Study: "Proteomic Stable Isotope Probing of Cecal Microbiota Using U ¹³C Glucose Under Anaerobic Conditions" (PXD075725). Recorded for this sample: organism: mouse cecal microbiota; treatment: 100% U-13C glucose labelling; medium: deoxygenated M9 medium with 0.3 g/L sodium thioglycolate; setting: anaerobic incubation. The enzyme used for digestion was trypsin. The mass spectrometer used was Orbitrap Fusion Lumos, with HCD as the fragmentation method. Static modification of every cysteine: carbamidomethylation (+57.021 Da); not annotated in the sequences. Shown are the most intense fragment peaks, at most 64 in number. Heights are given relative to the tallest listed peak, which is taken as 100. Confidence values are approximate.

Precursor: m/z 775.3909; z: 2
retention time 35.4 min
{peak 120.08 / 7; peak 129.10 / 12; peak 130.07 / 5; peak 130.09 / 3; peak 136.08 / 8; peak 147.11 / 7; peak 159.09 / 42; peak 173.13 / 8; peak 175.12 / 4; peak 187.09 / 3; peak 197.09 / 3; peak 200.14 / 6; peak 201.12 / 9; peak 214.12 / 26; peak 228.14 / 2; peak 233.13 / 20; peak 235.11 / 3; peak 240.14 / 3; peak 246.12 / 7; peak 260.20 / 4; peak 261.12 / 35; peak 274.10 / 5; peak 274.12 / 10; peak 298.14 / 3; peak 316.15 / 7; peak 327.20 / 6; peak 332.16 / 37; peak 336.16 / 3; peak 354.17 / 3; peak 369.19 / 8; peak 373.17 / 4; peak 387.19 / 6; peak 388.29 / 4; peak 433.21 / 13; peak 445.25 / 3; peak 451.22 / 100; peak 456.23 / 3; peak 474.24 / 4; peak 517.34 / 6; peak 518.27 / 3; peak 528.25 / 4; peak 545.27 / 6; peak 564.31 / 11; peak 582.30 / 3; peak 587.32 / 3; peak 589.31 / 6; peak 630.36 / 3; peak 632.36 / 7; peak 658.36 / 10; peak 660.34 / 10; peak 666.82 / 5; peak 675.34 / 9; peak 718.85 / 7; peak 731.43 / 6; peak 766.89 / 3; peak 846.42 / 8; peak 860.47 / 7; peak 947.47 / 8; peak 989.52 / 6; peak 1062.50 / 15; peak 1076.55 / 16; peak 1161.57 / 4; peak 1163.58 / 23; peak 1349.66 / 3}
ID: LSWSSEEVDEKLK (near certain, 99%)
Chemical formula: C68H108N16O25
Theoretical neutral mass: 1548.7672 Da
Cleavages seen: 12 of 12
Precursor neutral mass: 1548.767 Da
Residues the ladder does not order: none
Ion assignments: y1-H2O 129.10; y1-NH3 130.09; y1 147.11; imm. W 159.09; a2 173.13; b2 201.12; y2 260.20; b3-H2O 369.19; int DEK 373.17; y3 388.29; b4-H2O 456.23; b4 474.24; y4 517.34; y10^2 582.30; y5 632.36; y11-NH3^2 666.82; y11^2 675.34; y12^2 718.85; y6 731.43; prec-NH3^2 766.89; y7 860.47; y8 989.52; y9 1076.55; y10 1163.58; y11 1349.66